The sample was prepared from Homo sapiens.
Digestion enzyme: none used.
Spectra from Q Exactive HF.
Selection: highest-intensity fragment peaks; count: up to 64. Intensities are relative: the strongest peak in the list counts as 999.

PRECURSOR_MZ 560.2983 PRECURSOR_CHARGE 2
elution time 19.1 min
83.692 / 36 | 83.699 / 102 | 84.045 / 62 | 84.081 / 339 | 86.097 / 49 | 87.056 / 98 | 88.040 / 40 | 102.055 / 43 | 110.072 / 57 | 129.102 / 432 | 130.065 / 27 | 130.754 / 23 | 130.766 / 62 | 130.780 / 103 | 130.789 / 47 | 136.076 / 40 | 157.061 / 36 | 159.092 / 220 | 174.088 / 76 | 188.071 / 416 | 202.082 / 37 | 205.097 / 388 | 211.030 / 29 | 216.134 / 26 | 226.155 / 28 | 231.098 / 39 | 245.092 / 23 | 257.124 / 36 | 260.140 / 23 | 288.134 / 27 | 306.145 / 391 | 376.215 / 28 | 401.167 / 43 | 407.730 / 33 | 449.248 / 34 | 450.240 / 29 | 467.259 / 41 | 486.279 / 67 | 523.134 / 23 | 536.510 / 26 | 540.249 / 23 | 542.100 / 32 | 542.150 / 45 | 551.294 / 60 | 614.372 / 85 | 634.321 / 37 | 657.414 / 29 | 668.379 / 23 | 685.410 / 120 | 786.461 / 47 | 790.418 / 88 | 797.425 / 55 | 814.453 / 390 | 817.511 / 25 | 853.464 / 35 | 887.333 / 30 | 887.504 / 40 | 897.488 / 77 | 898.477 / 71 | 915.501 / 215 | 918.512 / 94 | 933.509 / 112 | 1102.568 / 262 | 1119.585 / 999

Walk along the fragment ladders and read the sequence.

Charge 2+ and m/z 560.2983 put the neutral mass of the precursor at 1118.582 Da.

Here is the y series, read from the C-terminus and starting from water plus a proton (19.018):
y1 205.097: +186.079 = W
y2 306.145: +101.048 = T
y ion 634.321: +328.176 = an unassigned stretch
y ion 790.418: +156.097 = R
y ion 918.512: +128.094 = K
Last y ion to whole peptide (MH+): 201.08 = a gap that may be N + S (this step gives no order)

b series, read from the N-terminus, starting from a proton (1.007):
b2 202.082: +201.075 = a gap that may be N + S (this step gives no order)
b4 486.279: +284.197 = a gap that may be K + R (this step gives no order)
b5 614.372: +128.093 = K
b6 685.410: +71.038 = A
b7 814.453: +129.043 = E
b8 915.501: +101.048 = T
MH+ less water exceeds the last b ion by 186.08, corresponding to W

That gives [201.075]KRKAETW; these steps do not settle the rest.

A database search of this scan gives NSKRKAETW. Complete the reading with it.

The gap of 201.075 is NS, calculated 201.075.
Its calculated mass is 1118.583 Da, and the precursor gives 1118.582.

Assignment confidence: high, 99%
Labelled peaks: 1119.585 prec, 306.145 y2, 814.453 b7, 205.097 y1, 84.081 imm. K-17, 159.092 imm. W, 915.501 b8, 685.410 b6, 87.056 a1, 918.512 y7, 790.418 y6, 614.372 b5, 897.488 b8-18, 174.088 a2, 898.477 b8-17, 486.279 b4, 84.045 imm. E-18, 551.294 prec-18(2+), 797.425 b7-17, 786.461 a7, 102.055 imm. E, 887.504 a8, 231.098 internal ET, 202.082 b2, 634.321 y5, 449.248 b8-18(2+), 407.730 b7(2+), 657.414 a6, 288.134 y2-18, 216.134 internal SK, 668.379 b6-17